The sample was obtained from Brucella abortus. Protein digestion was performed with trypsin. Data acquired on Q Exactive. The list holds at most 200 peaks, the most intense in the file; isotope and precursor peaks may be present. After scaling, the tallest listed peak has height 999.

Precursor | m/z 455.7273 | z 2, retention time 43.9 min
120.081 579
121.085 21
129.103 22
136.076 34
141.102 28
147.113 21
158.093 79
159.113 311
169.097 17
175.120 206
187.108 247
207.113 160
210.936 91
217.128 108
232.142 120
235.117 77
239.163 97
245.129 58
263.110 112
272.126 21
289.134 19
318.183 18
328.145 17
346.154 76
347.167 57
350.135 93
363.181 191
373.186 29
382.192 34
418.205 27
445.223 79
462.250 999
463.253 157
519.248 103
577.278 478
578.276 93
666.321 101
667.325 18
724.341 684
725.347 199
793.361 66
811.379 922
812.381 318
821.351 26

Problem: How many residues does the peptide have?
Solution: 8 residues.

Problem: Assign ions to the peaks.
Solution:
mz,ion
120.081,Imm-F
121.085,Imm-F iso1
158.093,y1-NH3+
159.113,a2+
169.097,b2-H2O+
175.120,y1+
187.108,b2+
272.126,int. DVG
289.134,y2-NH3+
346.154,y3-NH3+
350.135,int. SFD
363.181,y3+
445.223,y4-NH3+
462.250,y4+
463.253,y4+ iso1
577.278,y5+
578.276,y5+ iso1
724.341,y6+
725.347,y6+ iso1
793.361,y7-H2O+
811.379,y7+
812.381,y7+ iso1

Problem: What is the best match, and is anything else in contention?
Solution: VSFDVGMR - 99%

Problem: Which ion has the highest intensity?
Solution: m/z 462.250 is labelled y4+, which refers to the last 4 residues (VGMR), charge 1+.